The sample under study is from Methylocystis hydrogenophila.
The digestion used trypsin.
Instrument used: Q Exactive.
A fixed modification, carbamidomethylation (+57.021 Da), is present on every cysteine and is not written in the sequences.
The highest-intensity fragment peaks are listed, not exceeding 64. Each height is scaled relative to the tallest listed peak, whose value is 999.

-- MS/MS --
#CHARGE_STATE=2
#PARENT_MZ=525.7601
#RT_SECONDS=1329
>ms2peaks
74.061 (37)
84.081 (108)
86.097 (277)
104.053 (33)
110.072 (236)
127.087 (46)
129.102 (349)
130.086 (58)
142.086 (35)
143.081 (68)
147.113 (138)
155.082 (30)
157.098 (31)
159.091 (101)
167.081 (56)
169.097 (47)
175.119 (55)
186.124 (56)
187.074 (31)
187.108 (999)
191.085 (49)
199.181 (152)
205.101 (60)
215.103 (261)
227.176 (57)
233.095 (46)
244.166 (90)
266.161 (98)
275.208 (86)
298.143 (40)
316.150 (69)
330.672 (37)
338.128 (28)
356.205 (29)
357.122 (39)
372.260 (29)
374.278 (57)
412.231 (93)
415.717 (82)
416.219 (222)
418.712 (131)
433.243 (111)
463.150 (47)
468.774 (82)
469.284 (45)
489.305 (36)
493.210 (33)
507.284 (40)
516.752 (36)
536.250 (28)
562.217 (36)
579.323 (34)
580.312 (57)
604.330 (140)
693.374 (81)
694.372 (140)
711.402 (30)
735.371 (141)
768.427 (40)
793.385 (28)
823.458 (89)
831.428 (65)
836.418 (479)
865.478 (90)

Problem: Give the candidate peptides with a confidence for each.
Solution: DVTMDDVKK (prob. 99%)

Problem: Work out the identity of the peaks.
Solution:
  74.061 immonium T
  84.081 immonium K-NH3
  104.053 immonium M
  129.102 y1-H2O+
  130.086 y1-NH3+
  147.113 y1+
  187.108 a2+
  205.101 internal TM-CO
  215.103 b2+
  233.095 internal TM
  275.208 y2+
  298.143 b3-H2O+
  316.150 b3+
  374.278 y3+
  418.712 y7++
  463.150 internal TMDD
  489.305 y4+
  516.752 parent-H2O++
  562.217 b5+
  604.330 y5+
  735.371 y6+
  836.418 y7+

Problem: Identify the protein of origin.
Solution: Cytochrome-c peroxidase (EHO51_08625, A0A3G8M7K4, Methylocystis rosea), residues 170 to 178.